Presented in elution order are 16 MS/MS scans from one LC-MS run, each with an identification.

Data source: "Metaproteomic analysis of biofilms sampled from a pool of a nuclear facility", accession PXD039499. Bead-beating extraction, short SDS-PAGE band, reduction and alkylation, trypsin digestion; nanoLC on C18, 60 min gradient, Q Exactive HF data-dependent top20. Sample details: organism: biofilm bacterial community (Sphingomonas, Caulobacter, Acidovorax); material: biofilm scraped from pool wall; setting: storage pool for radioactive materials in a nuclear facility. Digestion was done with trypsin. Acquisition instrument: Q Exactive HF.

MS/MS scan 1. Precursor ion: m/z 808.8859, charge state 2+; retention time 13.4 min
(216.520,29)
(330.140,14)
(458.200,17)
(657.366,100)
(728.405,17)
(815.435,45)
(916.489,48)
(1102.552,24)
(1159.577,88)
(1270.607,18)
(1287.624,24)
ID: NSQQGGETSAPTQGVR (90%)
Theoretical neutral mass: 1615.7550 Da
Identified fragments:
657.37  y6
728.41  y7
815.44  y8
916.49  y9
1102.55  y11
1159.58  y12
1287.62  y13
330.14  b3
458.20  b4
1270.61  y13-NH3

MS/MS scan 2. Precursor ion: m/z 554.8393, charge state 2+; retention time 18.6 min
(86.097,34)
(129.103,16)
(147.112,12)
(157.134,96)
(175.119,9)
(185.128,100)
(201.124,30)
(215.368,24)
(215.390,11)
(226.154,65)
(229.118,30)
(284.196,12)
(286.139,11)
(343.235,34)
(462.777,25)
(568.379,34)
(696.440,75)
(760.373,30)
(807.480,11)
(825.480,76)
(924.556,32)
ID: ALVEGAPKPVK (99%)
Theoretical neutral mass: 1107.6652 Da
Identified fragments:
147.11  y1
343.24  y3
568.38  y5
696.44  y7
825.48  y8
924.56  y9
462.78  y9(2+)
185.13  b2
284.20  b3
129.10  y1-H2O
807.48  y8-H2O
157.13  a2
201.12  internal VE-CO
226.15  internal PK
229.12  internal VE
286.14  internal VEG
86.10  imm. L/I

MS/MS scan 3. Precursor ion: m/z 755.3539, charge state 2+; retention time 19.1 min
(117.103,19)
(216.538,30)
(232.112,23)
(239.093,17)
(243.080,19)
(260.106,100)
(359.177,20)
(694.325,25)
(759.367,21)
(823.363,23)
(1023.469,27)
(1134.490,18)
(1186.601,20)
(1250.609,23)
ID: VC(cam)VQTVENGQM(ox)TK (90%)
Theoretical neutral mass: 1508.6963 Da
Identified fragments:
694.33  y6
823.36  y7
1023.47  y9
1250.61  y11
260.11  b2
359.18  b3
759.37  y7-CH4SO
1134.49  y10-NH3
232.11  a2

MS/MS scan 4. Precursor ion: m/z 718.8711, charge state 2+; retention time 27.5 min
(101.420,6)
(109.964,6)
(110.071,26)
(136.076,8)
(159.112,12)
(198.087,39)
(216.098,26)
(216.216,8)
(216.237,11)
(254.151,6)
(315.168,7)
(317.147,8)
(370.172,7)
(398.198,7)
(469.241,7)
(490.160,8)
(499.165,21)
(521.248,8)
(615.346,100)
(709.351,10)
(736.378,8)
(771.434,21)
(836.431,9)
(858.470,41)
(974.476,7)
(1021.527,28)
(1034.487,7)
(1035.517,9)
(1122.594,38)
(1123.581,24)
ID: GSAVTYSGVPSGQVK (90%)
Theoretical neutral mass: 1435.7307 Da
Identified fragments:
615.35  y6
771.43  y8
858.47  y9
1021.53  y10
1122.59  y11
216.10  b3
315.17  b4
198.09  b3-H2O
398.20  b5-H2O
254.15  internal GVP
370.17  internal PSGQ
469.24  internal PSGQV
136.08  imm. Y

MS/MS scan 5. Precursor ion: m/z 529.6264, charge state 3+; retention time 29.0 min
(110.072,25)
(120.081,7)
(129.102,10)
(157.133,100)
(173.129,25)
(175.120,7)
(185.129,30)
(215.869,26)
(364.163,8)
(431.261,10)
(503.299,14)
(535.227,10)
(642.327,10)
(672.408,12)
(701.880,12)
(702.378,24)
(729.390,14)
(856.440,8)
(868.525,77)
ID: ALGNPEHPVAAVVGGAK (90%)
Theoretical neutral mass: 1585.8576 Da
Identified fragments:
431.26  y5
672.41  y8
868.53  y10
503.30  y11(2+)
701.88  y15(2+)
185.13  b2
129.10  y1-H2O
157.13  a2
364.16  internal PEH
110.07  imm. H

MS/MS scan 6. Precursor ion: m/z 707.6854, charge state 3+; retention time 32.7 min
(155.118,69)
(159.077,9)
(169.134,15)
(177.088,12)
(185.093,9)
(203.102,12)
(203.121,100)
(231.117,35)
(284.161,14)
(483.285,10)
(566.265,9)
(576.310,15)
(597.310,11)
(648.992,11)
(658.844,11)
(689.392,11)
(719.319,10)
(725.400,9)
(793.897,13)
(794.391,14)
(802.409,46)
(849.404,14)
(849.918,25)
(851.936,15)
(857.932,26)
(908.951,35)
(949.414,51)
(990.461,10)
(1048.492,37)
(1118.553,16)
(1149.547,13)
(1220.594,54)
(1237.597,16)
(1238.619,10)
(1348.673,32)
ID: VMNADRFDVTAKPVSANQAS (90%)
Theoretical neutral mass: 2120.0321 Da
Identified fragments:
177.09  y2
231.12  b2
949.41  b8
1048.49  b9
1149.55  b10
1348.67  b12
851.94  b16(2+)
908.95  b17(2+)
159.08  y2-H2O
566.27  b10-H2O(2+)
203.12  a2
284.16  internal PVS

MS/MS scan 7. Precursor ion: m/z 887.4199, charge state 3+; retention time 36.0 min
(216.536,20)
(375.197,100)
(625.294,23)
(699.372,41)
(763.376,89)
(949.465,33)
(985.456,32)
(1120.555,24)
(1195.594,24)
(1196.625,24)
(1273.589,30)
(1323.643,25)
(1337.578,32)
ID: HTTGVETTTGPLGAGC(cam)GNSVGM(ox)AIAER (90%)
Theoretical neutral mass: 2659.2330 Da
Identified fragments:
375.20  y3
763.38  y7
949.47  y9
1120.56  y11
1337.58  y13
625.29  b6
985.46  b10
1195.59  b12
1323.64  b14
699.37  y7-CH4SO
1273.59  y13-CH4SO

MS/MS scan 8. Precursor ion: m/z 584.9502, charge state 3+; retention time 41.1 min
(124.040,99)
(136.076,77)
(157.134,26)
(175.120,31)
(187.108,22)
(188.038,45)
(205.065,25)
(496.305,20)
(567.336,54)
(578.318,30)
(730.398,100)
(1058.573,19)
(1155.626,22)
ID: GM(ox)YETPGGTIYALAHR (90%)
Theoretical neutral mass: 1751.8301 Da
Identified fragments:
175.12  y1
496.31  y4
567.34  y5
730.40  y6
1058.57  y10
1155.63  y11
578.32  y11(2+)
205.07  b2
136.08  imm. Y

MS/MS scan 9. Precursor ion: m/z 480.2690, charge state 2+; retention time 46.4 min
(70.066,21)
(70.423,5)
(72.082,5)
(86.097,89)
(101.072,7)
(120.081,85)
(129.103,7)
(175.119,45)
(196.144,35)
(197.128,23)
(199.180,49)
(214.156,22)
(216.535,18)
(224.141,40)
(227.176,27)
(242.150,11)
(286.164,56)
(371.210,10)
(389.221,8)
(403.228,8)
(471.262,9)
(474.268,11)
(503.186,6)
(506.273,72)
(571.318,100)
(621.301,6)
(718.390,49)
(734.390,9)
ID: QLFPALDR (98%)
Theoretical neutral mass: 958.5236 Da
Identified fragments:
175.12  y1
403.23  y3
474.27  y4
571.32  y5
286.16  y5(2+)
718.39  y6
242.15  b2
389.22  b3
224.14  b2-H2O
371.21  b3-H2O
101.07  a1
214.16  a2
471.26  precursor-H2O(2+)
70.07  imm. P
86.10  imm. L/I
120.08  imm. F

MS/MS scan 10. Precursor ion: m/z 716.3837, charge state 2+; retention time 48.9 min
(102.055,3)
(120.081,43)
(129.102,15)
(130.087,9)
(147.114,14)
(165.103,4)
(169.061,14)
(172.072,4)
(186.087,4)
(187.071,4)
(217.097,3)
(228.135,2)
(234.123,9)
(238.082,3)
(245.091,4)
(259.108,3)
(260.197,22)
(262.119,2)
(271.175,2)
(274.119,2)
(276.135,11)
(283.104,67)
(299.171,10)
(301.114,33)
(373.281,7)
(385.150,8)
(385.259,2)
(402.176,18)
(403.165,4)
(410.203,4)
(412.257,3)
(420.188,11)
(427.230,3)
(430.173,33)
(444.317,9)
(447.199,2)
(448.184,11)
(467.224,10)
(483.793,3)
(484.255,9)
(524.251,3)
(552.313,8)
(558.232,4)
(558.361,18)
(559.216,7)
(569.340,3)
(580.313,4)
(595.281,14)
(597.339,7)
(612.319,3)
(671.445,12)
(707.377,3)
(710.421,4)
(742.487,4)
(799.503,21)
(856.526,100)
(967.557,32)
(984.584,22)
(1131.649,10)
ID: EGNFQGGAINAILK (99%)
Theoretical neutral mass: 1430.7518 Da
Identified fragments:
147.11  y1
260.20  y2
373.28  y3
444.32  y4
558.36  y5
671.45  y6
742.49  y7
799.50  y8
856.53  y9
984.58  y10
1131.65  y11
187.07  b2
301.11  b3
448.18  b4
129.10  y1-H2O
130.09  y1-NH3
967.56  y10-NH3
169.06  b2-H2O
283.10  b3-H2O
430.17  b4-H2O
558.23  b5-H2O
559.22  b5-NH3
102.06  a1
420.19  a4
707.38  precursor-H2O(2+)
172.07  internal GN
186.09  internal QG
228.14  internal IN
234.12  internal NF-CO
262.12  internal NF
276.14  internal FQ
299.17  internal AIN
412.26  internal INAI
447.20  internal GNFQ
120.08  imm. F

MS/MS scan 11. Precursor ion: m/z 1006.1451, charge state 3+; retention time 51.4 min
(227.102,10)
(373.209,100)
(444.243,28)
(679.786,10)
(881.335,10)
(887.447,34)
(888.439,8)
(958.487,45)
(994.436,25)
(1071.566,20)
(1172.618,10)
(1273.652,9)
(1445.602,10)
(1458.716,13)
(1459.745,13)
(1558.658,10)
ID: TPTNC(cam)SGYISNYSIGQTTLASQDLAPEK (90%)
Theoretical neutral mass: 3015.4131 Da
Identified fragments:
373.21  y3
444.24  y4
887.45  y8
958.49  y9
1071.57  y10
1172.62  y11
1273.65  y12
1458.72  y14
881.34  b8
994.44  b9
1445.60  b13
1558.66  b14
227.10  internal PE

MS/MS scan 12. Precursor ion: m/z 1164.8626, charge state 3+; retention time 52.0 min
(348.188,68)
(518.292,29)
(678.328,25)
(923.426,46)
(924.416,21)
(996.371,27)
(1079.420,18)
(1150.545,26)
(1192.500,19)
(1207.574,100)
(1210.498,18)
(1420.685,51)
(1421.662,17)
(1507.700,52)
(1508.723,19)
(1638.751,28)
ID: M(ox)SGEC(cam)TSQVTISSVGGSAVMSGGVGGGLGSTC(cam)GLGSGK (90%)
Theoretical neutral mass: 3491.5637 Da
Identified fragments:
348.19  y4
518.29  y6
678.33  y7
923.43  y10
1150.55  y13
1207.57  y14
1420.69  y17
1507.70  y18
1638.75  y19
996.37  b9
1210.50  b11
1079.42  b10-H2O
1192.50  b11-H2O

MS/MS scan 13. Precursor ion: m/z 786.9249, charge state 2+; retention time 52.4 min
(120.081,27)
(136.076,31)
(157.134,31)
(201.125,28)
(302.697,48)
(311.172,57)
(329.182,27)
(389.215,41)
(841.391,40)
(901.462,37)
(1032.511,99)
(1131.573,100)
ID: AGSLIVMNDLAVAGNK (90%)
Theoretical neutral mass: 1571.8341 Da
Identified fragments:
389.22  y4
1032.51  y10
1131.57  y11
329.18  b4
311.17  b4-H2O
201.13  internal SL

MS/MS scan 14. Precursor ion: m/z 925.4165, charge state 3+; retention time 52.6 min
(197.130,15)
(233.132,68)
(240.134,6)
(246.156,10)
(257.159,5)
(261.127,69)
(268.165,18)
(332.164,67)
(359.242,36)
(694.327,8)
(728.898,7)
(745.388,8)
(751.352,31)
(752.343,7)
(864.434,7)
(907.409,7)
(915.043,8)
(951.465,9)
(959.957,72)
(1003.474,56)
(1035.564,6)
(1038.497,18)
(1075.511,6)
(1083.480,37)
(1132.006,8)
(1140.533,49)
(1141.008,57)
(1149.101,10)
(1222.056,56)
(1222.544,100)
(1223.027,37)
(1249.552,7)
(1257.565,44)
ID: M(ox)LAYNC(cam)SPSFNWEANLDRDDIAR (90%)
Theoretical neutral mass: 2773.2224 Da
Identified fragments:
246.16  y2
359.24  y3
745.39  y6
959.96  y16(2+)
1003.47  y17(2+)
1083.48  y18(2+)
1222.06  y20(2+)
1257.57  y21(2+)
261.13  b2
332.16  b3
1132.01  y19-NH3(2+)
197.13  b2-CH4SO
268.17  b3-CH4SO
233.13  a2

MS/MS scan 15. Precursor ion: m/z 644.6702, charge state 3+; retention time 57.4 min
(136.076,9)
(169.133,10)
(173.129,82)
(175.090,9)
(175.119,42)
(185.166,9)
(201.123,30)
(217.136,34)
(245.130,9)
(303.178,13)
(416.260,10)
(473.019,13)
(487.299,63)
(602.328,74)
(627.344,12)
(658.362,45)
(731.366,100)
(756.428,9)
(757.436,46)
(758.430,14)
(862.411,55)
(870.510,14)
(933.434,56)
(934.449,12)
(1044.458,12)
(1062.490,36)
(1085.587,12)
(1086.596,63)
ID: MIDKGIVIEAMEDAIQR (99%)
Theoretical neutral mass: 1930.9856 Da
Identified fragments:
175.12  y1
303.18  y2
416.26  y3
487.30  y4
602.33  y5
731.37  y6
862.41  y7
933.43  y8
1062.49  y9
245.13  b2
658.36  b6
757.44  b7
870.51  b8
217.14  a2

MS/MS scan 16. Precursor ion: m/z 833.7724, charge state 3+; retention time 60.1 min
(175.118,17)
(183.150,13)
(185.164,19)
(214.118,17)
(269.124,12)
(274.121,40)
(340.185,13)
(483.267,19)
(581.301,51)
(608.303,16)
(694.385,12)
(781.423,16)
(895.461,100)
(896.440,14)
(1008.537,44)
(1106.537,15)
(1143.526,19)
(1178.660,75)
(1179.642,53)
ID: IC(cam)PIETPEGPNIGLINSLSTFAR (90%)
Theoretical neutral mass: 2498.2839 Da
Identified fragments:
175.12  y1
581.30  y5
694.39  y6
781.42  y7
895.46  y8
1008.54  y9
1178.66  y11
274.12  b2
269.12  internal GPN
340.19  internal PIE
608.30  internal PEGPNI